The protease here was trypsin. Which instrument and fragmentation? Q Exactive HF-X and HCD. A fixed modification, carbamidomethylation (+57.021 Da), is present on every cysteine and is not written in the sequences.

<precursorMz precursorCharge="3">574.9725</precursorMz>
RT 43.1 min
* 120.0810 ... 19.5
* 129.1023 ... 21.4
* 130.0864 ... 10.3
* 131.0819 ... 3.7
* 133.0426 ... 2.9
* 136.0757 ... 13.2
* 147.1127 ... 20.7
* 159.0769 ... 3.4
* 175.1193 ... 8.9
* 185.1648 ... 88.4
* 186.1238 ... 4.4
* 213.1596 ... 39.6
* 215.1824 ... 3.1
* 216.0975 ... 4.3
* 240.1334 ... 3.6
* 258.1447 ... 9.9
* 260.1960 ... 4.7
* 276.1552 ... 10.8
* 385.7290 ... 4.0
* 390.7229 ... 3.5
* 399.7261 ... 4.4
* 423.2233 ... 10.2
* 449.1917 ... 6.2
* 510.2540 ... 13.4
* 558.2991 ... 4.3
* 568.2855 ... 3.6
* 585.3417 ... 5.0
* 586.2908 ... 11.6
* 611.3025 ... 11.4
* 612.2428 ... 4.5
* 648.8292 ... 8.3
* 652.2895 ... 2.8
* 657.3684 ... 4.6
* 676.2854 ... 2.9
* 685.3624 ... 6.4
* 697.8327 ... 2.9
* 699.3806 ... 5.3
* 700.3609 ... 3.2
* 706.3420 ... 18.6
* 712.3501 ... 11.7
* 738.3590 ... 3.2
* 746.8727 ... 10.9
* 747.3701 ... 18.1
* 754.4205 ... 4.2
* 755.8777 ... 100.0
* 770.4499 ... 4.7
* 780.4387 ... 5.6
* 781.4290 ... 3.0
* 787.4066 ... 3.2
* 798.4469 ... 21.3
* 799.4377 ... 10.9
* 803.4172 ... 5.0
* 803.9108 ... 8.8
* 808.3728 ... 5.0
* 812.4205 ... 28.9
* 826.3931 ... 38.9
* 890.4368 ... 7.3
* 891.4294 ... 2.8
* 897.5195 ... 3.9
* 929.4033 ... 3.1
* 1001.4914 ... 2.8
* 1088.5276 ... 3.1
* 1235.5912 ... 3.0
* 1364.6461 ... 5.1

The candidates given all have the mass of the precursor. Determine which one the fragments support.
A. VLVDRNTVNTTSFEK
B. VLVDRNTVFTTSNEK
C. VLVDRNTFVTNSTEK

A = VLVDRNTVNTTSFEK. The number of matched b and y ions is 15 for A, 11 for B and 9 for C.

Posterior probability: 0.99
Annotation: immonium F 120.0810, y1-18 129.1023, y1-17 130.0864, y1 147.1127, a2 185.1648, b2 213.1596, internal NT 216.0975, y2-18 258.1447, y2 276.1552, b7-18^2 390.7229, b7^2 399.7261, y3 423.2233, y4 510.2540, y5 611.3025, y11^2 648.8292, y12-17^2 697.8327, y12^2 706.3420, y6 712.3501, y13-18^2 746.8727, y13-17^2 747.3701, y13^2 755.8777, a7 770.4499, b7-18 780.4387, b7 798.4469, y14-18^2 803.4172, y14-17^2 803.9108, y14^2 812.4205, y7 826.3931, b8 897.5195